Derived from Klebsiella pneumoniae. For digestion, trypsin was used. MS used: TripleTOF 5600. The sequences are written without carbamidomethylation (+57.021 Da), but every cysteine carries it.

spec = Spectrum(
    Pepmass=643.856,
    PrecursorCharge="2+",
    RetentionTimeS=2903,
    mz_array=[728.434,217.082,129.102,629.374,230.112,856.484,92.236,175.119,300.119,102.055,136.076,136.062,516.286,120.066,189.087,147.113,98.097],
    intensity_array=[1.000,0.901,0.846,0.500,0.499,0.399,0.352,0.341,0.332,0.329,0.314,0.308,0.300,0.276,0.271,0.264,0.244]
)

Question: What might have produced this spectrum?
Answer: SETLQVLNNIR [99%]

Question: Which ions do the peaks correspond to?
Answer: y6 at 728.434; b2 at 217.082; y5 at 629.374; y7 at 856.484; y1 at 175.119; b3-18 at 300.119; E immonium at 102.055; y4 at 516.286; a2 at 189.087

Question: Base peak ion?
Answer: The peak at m/z 728.434 is y6: the last 6 residues (VLNNIR), charge 1+.